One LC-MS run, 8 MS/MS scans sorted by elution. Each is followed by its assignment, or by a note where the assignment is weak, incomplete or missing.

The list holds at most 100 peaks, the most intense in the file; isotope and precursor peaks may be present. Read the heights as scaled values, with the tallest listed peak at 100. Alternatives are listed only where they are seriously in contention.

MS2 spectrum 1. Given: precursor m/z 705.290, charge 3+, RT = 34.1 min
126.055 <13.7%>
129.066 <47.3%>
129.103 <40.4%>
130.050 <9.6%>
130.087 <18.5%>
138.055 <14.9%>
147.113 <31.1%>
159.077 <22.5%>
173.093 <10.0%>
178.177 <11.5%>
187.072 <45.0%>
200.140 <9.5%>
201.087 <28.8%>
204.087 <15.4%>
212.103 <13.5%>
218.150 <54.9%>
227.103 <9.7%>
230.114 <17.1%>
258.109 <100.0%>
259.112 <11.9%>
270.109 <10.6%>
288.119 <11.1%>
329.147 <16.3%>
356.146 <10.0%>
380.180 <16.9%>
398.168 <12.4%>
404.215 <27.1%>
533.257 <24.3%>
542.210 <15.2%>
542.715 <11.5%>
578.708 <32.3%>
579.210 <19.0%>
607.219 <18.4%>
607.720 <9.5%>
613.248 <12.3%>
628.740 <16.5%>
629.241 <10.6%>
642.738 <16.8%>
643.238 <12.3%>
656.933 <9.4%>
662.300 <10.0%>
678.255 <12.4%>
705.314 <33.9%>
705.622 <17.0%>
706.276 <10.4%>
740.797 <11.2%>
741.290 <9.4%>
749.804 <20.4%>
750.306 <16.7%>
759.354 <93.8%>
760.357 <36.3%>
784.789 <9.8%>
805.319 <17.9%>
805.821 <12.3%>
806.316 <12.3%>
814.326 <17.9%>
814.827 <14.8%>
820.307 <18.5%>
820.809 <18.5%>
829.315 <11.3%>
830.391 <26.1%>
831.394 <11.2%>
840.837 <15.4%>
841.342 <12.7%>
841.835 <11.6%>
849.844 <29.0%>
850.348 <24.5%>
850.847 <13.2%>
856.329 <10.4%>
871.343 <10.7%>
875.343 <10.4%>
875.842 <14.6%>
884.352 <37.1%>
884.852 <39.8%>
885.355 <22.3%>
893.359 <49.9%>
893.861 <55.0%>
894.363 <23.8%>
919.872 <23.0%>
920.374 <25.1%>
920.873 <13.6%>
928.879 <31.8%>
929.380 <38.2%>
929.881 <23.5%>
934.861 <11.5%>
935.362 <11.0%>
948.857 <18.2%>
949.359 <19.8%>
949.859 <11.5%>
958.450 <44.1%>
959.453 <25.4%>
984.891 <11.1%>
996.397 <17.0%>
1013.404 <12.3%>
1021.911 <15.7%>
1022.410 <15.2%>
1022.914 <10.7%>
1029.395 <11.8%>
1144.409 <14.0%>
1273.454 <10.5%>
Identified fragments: {"129.066": "b2", "129.103": "y1-H2O", "130.087": "y1-NH3", "147.113": "y1", "159.077": "internal AS", "173.093": "internal EA-CO", "187.072": "internal GE", "200.140": "y2-H2O", "201.087": "internal EA", "218.150": "y2", "227.103": "internal PE", "230.114": "a3", "258.109": "b3", "259.112": "b3 isotope", "270.109": "internal EAS-H2O", "288.119": "internal EAS", "329.147": "b4", "356.146": "internal PEE", "380.180": "y7^2+", "398.168": "b5-H2O", "404.215": "y4", "533.257": "y5", "542.210": "internal PEEGE", "613.248": "internal PEEGEA", "662.300": "y6", "759.354": "y7", "760.357": "y7 isotope", "805.319": "y17-H2O^2+", "805.821": "y17-H2O^2+ isotope", "806.316": "y17-H2O^2+ 2nd isotope", "814.326": "y17^2+", "814.827": "y17^2+ isotope", "830.391": "y8", "831.394": "y8 isotope", "840.837": "y18-H2O^2+", "841.342": "y18-H2O^2+ isotope", "849.844": "y18^2+", "850.348": "y18^2+ isotope", "850.847": "y18^2+ 2nd isotope", "884.352": "y19-H2O^2+", "884.852": "y19-H2O^2+ isotope", "885.355": "y19-H2O^2+ 2nd isotope", "893.359": "y19^2+", "893.861": "y19^2+ isotope", "894.363": "y19^2+ 2nd isotope", "919.872": "y20-H2O^2+", "920.374": "y20-H2O^2+ isotope", "920.873": "y20-H2O^2+ 2nd isotope", "928.879": "y20^2+", "929.380": "y20^2+ isotope", "929.881": "y20^2+ 2nd isotope", "958.450": "y10", "959.453": "y10 isotope", "984.891": "y21-NH3^2+", "1013.404": "y22-NH3^2+", "1021.911": "y22^2+", "1022.410": "y22^2+ isotope", "1022.914": "y22^2+ 2nd isotope"}
Call: AGEASAESTGAADGAAPEEGEAK with a calcium ion in place of two protons (+37.947 Da); the site is not settled
Est. probability: 90%
Runners-up: none found

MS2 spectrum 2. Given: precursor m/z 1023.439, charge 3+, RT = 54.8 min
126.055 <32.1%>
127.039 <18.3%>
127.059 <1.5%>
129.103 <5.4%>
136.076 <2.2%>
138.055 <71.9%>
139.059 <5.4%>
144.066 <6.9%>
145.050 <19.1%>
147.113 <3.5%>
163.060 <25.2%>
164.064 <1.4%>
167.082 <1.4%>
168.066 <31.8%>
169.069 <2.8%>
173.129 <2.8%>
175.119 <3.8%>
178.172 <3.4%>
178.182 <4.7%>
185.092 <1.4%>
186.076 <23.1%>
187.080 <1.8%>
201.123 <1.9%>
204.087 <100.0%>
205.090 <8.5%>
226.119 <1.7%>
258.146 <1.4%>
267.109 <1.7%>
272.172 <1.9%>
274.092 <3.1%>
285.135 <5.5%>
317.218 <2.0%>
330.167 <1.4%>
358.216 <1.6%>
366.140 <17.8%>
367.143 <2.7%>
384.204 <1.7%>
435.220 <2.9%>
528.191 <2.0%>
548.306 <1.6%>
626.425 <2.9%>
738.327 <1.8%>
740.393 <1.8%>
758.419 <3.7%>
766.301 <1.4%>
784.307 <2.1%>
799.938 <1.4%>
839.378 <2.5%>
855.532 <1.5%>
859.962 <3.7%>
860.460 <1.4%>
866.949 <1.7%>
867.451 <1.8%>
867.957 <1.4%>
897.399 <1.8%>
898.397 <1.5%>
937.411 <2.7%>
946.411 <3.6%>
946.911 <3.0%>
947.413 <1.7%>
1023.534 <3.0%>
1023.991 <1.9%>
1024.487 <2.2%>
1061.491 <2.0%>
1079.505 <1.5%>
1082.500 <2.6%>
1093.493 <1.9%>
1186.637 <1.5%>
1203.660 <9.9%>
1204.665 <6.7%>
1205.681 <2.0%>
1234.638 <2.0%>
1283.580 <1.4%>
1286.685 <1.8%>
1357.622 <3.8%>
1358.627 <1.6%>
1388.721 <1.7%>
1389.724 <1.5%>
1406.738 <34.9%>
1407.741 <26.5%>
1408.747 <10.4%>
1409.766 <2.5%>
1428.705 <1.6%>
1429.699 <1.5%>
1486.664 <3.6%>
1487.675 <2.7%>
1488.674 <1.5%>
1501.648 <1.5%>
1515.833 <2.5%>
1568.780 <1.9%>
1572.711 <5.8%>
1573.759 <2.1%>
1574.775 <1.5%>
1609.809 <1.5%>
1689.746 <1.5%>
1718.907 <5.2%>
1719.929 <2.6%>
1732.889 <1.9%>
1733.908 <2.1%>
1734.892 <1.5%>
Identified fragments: {"129.103": "y1-H2O", "147.113": "y1", "267.109": "b2", "435.220": "y5", "738.327": "y8", "766.301": "b7-H2O", "784.307": "b7", "839.378": "y9", "897.399": "b8", "898.397": "b8 isotope", "937.411": "y21-H2O^2+", "946.411": "y21^2+", "946.911": "y21^2+ isotope", "947.413": "y21^2+ 2nd isotope", "1079.505": "b10-H3PO4", "1082.500": "y12"}
Call: HEATSEELLS(ph)PPSDSGGPDGSVTSSEGSSGK
Est. probability: 25%
Runners-up: HEATSEEILS(ph)PPSDSGGPDGSVTSSEGSSGK, probability 25%; HEATSEELLSPPSDS(ph)GGPDGSVTSSEGSSGK, probability 20%; HEATSEELLSPPS(ph)DSGGPDGSVTSSEGSSGK, probability 15%

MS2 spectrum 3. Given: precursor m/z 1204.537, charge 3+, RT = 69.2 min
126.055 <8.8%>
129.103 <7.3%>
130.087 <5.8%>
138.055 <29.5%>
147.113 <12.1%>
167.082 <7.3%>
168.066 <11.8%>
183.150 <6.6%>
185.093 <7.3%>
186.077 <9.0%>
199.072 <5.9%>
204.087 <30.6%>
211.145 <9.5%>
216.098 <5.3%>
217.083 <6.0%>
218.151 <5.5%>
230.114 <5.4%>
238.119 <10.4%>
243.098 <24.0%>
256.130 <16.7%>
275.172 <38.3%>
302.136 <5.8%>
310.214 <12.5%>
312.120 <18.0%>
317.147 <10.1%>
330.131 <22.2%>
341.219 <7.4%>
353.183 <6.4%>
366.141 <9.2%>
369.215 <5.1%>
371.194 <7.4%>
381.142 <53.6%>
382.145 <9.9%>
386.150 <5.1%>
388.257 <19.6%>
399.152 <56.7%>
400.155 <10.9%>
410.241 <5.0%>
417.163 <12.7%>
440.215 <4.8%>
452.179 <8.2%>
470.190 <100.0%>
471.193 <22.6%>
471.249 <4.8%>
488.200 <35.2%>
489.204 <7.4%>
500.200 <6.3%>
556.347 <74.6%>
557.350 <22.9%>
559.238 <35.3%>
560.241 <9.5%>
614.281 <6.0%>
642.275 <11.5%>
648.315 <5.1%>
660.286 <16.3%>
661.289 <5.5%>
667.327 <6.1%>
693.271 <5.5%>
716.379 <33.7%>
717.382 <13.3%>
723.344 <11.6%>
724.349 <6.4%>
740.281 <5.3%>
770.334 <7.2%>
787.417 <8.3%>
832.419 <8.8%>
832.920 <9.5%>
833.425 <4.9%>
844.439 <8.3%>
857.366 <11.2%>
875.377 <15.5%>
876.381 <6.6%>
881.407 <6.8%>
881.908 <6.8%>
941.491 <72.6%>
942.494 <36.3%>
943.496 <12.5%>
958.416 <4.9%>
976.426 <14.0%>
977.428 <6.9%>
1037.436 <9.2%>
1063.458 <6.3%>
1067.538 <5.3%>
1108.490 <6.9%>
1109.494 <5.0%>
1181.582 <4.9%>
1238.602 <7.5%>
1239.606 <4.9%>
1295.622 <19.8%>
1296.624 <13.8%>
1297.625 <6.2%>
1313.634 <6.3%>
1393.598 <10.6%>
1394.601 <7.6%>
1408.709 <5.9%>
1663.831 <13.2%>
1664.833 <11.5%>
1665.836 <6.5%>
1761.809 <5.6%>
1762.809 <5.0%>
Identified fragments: {"167.082": "b2-H2O", "185.093": "b2", "470.190": "b5-H2O", "471.193": "b5-H2O isotope", "488.200": "b5", "489.204": "b5 isotope", "559.238": "b6", "560.241": "b6 isotope", "770.334": "y6", "857.366": "y7"}
Call: SPDTSAYC(cam)YETMEKITKTPQASTYSYETSDR at M+1
Est. probability: 55%
Runners-up: none found

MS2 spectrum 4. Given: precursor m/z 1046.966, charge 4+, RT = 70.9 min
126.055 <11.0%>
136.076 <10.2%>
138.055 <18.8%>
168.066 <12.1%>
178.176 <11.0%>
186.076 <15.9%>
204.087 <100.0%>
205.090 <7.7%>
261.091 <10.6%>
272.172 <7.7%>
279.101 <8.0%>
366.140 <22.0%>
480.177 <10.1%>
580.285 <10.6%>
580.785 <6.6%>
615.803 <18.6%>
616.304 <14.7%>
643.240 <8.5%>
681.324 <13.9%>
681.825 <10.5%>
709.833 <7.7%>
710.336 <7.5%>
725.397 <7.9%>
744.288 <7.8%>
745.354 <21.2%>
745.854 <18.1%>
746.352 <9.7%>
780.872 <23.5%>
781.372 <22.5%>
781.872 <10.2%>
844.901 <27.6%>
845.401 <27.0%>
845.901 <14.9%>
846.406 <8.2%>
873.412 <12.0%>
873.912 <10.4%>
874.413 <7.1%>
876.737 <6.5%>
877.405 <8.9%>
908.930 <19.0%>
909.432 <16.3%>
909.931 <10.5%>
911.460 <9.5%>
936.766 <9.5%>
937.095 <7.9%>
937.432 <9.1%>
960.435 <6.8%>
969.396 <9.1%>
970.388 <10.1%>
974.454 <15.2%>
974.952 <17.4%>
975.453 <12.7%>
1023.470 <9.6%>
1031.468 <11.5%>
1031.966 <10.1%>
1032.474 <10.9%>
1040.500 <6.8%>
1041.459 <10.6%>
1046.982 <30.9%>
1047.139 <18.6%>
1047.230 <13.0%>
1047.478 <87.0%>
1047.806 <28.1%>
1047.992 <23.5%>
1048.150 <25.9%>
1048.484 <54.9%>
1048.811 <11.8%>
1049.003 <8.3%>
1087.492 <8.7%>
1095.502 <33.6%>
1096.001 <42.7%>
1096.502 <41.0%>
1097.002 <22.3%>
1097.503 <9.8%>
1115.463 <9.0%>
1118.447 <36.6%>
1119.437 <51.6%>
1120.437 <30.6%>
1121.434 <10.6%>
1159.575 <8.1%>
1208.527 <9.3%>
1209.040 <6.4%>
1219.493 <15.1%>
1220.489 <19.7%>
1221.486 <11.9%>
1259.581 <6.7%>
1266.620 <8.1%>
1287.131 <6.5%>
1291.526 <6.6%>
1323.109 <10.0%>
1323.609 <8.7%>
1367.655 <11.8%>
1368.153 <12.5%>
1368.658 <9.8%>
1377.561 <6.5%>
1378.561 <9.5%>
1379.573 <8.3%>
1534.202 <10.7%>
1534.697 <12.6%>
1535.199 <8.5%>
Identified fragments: {"136.076": "imm. Y", "261.091": "y2-H2O", "279.101": "y2", "480.177": "y4", "580.285": "b11^2+", "580.785": "b11^2+ isotope", "615.803": "b12^2+", "616.304": "b12^2+ isotope", "643.240": "y5", "681.324": "b13^2+", "681.825": "b13^2+ isotope", "709.833": "b14^2+", "710.336": "b14^2+ isotope", "744.288": "y6", "745.354": "b15^2+", "745.854": "b15^2+ isotope", "746.352": "b15^2+ 2nd isotope", "780.872": "b16^2+", "781.372": "b16^2+ isotope", "781.872": "b16^2+ 2nd isotope", "844.901": "b17^2+", "845.401": "b17^2+ isotope", "845.901": "b17^2+ 2nd isotope", "846.406": "b17^2+ 3rd isotope", "873.412": "b18^2+", "873.912": "b18^2+ isotope", "874.413": "b18^2+ 2nd isotope", "908.930": "b19^2+", "909.432": "b19^2+ isotope", "909.931": "b19^2+ 2nd isotope", "974.454": "b20^2+", "974.952": "b20^2+ isotope", "975.453": "b20^2+ 2nd isotope", "1031.468": "b21^2+", "1031.966": "b21^2+ isotope", "1032.474": "b21^2+ 2nd isotope", "1095.502": "b22^2+", "1096.001": "b22^2+ isotope", "1096.502": "b22^2+ 2nd isotope", "1097.002": "b22^2+ 3rd isotope", "1118.447": "y9", "1219.493": "y10", "1220.489": "y10 isotope", "1221.486": "y10 2nd isotope", "1377.561": "y12", "1378.561": "y12 isotope", "1379.573": "y12 2nd isotope"}
Call: NPHVQQAAQNAAMGAAQGAMNQPQTQYSATPNYTYSNEM at M+1
Est. probability: 45%
Runners-up: NPHVQQAAQNAAMGAAQGAMNQPQTQ(deam)YSATPNYTYSNEM, probability 15%; NPHVQQAAQNAAMGAAQGAMNQPQTQYSATPN(deam)YTYSNEM, probability 15%; NPHVQQAAQNAAMGAAQGAMNQPQ(deam)TQYSATPNYTYSNEM, probability 10%

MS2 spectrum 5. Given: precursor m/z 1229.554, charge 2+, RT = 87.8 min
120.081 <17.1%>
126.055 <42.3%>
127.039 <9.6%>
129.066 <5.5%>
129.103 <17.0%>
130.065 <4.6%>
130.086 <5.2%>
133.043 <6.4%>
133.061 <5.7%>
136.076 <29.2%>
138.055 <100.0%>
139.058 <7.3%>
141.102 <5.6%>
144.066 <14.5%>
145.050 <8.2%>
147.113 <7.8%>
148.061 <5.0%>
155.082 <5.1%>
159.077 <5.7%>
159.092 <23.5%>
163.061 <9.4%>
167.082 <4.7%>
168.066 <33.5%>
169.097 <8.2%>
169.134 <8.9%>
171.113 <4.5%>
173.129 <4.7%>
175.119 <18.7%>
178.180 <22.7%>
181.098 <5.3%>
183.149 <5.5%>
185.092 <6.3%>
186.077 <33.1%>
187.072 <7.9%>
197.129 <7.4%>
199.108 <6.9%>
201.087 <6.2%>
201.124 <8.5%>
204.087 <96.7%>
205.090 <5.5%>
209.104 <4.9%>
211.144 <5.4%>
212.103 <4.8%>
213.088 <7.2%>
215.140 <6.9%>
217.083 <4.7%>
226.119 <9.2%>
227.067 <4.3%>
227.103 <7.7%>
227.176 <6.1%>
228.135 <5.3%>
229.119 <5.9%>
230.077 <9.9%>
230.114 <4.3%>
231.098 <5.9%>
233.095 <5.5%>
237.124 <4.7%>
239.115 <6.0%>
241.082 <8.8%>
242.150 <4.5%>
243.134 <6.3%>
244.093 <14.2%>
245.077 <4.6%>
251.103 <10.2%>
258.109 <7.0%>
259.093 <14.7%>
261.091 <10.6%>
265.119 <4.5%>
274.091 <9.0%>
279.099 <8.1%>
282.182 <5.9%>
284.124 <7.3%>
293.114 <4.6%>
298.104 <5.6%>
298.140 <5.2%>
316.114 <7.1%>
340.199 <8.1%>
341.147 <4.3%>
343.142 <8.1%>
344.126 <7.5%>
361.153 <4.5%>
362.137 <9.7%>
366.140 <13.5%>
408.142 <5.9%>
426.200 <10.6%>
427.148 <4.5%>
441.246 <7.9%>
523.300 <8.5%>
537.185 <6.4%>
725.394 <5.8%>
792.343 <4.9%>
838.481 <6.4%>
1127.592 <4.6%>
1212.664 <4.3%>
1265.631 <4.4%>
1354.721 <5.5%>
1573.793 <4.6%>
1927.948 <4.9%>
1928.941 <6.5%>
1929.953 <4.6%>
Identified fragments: {"133.043": "imm. C(cam)", "136.076": "imm. Y", "233.095": "a2", "261.091": "b2", "340.199": "y3", "344.126": "b3-H2O", "362.137": "b3", "441.246": "y4", "725.394": "y7", "838.481": "y8", "1212.664": "y12"}
Call: METYC(cam)NSGSTDTSSVINAVTHAL
Est. probability: 90%
Runners-up: none found

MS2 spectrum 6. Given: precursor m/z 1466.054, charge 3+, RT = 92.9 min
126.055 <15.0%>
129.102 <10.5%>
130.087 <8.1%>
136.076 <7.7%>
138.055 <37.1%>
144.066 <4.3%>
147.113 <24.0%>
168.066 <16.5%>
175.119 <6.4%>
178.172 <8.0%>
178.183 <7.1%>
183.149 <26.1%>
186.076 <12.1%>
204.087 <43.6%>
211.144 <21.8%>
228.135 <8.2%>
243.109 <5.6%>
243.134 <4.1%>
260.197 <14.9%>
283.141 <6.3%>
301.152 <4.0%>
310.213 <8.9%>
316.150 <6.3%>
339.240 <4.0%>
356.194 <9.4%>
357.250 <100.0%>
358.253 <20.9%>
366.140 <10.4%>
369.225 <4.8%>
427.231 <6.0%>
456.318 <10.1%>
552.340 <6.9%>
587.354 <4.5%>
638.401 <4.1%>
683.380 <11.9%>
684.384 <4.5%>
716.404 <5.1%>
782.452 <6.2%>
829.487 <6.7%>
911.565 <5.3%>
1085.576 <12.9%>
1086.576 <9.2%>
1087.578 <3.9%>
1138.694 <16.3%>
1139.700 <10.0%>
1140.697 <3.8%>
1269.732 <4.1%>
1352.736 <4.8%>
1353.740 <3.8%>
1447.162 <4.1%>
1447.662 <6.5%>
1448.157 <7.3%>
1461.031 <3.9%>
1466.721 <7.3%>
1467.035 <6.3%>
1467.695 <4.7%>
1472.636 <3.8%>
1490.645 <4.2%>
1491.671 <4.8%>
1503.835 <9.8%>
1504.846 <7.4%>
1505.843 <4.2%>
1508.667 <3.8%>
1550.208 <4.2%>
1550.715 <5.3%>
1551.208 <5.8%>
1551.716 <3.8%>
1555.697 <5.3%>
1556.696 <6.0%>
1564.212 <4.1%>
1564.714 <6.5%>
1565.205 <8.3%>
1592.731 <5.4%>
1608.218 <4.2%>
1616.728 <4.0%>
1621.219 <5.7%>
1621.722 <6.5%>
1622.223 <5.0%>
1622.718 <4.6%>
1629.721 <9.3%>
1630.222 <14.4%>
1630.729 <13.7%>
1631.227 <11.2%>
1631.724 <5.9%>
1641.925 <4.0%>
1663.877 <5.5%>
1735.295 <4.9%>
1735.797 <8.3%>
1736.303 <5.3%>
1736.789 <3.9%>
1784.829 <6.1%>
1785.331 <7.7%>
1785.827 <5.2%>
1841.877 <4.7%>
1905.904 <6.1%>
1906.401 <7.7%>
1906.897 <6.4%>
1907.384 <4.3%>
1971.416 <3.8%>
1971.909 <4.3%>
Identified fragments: {"129.102": "y1-H2O", "130.087": "y1-NH3", "136.076": "imm. Y", "147.113": "y1", "183.149": "internal PI-CO", "211.144": "internal PI", "228.135": "b2", "243.109": "internal NQ", "243.134": "internal EI", "260.197": "y2", "283.141": "internal QAT-H2O", "301.152": "internal QAT", "310.213": "internal PIV", "339.240": "y3-H2O", "356.194": "b3", "357.250": "y3", "358.253": "y3 isotope", "427.231": "b4", "456.318": "y4", "552.340": "internal PIVLE", "587.354": "y5", "683.380": "internal PIVLEM", "684.384": "internal PIVLEM isotope", "716.404": "y6", "829.487": "y7", "1085.576": "b10", "1086.576": "b10 isotope", "1087.578": "b10 2nd isotope", "1138.694": "y10", "1139.700": "y10 isotope", "1140.697": "y10 2nd isotope", "1269.732": "y11", "1352.736": "b13", "1353.740": "b13 isotope", "1447.162": "b26^2+", "1447.662": "b26^2+ isotope", "1448.157": "b26^2+ 2nd isotope", "1503.835": "y13", "1504.846": "y13 isotope", "1505.843": "y13 2nd isotope", "1555.697": "b28-NH3^2+", "1564.212": "b28^2+", "1564.714": "b28^2+ isotope", "1565.205": "b28^2+ 2nd isotope", "1629.721": "b29^2+", "1630.222": "b29^2+ isotope", "1630.729": "b29^2+ 2nd isotope", "1631.227": "b29^2+ 3rd isotope"}
Call: LNQATVTSNRPGLFYGQ(deam)C(cam)SEIC(cam)GSNHSFMPIVLEMVPLK
Est. probability: 50%
Runners-up: LNQATVTSNRPGLFYGQC(cam)SEIC(cam)GSN(deam)HSFMPIVLEMVPLK, probability 35%
These differ only in where the modification sits.

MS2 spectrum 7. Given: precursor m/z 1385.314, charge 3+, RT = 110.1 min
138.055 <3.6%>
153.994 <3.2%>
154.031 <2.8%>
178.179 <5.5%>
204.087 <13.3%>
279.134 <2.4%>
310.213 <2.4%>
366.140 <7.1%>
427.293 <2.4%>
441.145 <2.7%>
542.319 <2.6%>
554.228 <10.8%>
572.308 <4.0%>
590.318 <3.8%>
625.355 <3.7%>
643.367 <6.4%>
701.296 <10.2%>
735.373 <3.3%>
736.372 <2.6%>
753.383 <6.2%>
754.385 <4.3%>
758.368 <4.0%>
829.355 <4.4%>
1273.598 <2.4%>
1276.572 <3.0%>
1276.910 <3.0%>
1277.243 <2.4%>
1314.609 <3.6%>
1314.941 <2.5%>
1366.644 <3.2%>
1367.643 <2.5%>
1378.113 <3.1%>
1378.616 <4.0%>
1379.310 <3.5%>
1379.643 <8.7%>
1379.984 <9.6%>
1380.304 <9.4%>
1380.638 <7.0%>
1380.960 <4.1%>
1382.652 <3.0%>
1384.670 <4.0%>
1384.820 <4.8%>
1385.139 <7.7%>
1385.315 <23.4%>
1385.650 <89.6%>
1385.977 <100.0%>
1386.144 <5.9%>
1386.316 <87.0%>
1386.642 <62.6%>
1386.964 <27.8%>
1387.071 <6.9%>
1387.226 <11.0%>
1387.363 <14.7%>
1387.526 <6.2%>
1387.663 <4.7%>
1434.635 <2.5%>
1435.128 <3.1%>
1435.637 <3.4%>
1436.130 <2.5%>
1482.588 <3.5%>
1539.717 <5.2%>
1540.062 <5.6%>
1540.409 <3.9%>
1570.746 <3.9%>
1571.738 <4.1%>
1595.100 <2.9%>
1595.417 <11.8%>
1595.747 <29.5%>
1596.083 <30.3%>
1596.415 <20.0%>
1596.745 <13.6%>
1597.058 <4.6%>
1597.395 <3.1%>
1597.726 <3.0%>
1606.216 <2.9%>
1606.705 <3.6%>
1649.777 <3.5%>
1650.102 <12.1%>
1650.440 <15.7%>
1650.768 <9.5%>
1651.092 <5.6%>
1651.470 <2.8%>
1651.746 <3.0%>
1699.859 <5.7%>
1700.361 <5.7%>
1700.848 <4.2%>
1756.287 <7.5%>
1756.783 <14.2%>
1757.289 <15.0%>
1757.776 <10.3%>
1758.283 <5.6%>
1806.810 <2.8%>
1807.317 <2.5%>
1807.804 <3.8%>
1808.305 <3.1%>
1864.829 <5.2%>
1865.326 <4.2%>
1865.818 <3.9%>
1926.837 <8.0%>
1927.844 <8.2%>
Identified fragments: {"310.213": "b3-H2O", "427.293": "b4", "542.319": "b5", "625.355": "b6-H2O", "643.367": "b6", "1276.572": "y19^2+", "1379.310": "precursor-H2O^3+", "1379.643": "precursor-H2O^3+ isotope", "1379.984": "precursor-H2O^3+ 2nd isotope", "1385.315": "precursor^3+", "1385.650": "precursor^3+ isotope", "1385.977": "precursor^3+ 2nd isotope", "1386.316": "precursor^3+ 3rd isotope", "1434.635": "y22^2+", "1435.128": "y22^2+ isotope", "1435.637": "y22^2+ 2nd isotope", "1436.130": "y22^2+ 3rd isotope", "1756.287": "y29^2+", "1756.783": "y29^2+ isotope", "1757.289": "y29^2+ 2nd isotope", "1757.776": "y29^2+ 3rd isotope", "1806.810": "y30^2+", "1807.317": "y30^2+ isotope", "1807.804": "y30^2+ 2nd isotope", "1808.305": "y30^2+ 3rd isotope"}
Call: LTIVDTPGFGDAVNN(deam)SEC(cam)WKPITDYVDQQFEQYFR
Est. probability: 45%
Runners-up: LTIVDTPGFGDAVN(deam)NSEC(cam)WKPITDYVDQQFEQYFR, probability 40%
These differ only in where the modification sits.

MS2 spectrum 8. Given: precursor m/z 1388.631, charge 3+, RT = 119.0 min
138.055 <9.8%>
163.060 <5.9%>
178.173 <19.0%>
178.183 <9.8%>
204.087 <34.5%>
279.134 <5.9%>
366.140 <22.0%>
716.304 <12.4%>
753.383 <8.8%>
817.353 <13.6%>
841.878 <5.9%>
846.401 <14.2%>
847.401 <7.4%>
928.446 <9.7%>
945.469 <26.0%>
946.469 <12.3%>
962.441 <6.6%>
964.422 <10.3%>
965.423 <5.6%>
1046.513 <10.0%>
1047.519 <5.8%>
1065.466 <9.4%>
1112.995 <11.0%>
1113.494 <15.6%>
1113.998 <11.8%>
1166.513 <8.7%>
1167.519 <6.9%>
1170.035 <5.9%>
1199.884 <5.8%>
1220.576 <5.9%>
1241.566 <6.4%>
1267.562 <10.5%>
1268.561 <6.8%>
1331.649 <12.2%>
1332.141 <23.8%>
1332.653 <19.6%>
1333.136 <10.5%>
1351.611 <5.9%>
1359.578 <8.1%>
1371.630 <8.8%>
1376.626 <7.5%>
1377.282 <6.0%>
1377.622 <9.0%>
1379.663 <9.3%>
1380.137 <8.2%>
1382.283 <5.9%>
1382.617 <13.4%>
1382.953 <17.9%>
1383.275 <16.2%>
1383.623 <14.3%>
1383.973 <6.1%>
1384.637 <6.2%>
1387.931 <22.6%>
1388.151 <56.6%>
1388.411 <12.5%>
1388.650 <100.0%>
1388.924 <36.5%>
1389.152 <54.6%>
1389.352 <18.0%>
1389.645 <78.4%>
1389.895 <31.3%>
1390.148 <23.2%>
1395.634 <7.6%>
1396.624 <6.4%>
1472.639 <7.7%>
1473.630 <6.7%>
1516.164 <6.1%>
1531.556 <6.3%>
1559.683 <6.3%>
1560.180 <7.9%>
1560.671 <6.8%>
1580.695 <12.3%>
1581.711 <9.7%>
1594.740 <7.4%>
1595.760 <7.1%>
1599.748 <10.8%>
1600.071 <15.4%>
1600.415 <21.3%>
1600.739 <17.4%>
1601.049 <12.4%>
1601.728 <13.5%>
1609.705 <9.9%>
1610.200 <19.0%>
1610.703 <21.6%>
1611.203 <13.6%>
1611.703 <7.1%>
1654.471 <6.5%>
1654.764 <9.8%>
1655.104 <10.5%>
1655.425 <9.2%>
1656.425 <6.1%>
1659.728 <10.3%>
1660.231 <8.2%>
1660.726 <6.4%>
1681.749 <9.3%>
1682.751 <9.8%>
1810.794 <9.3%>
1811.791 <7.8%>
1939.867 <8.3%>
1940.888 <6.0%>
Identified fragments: no assignments
Call: unknown

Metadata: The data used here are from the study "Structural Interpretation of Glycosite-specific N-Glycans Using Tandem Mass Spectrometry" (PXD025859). Sample details: organism: Mus musculus; material: brain; treatment: untreated; extract: MAX glycopeptide enrichment. Protein cleavage by trypsin. The instrument was Orbitrap Fusion Lumos, and the fragmentation method was HCD.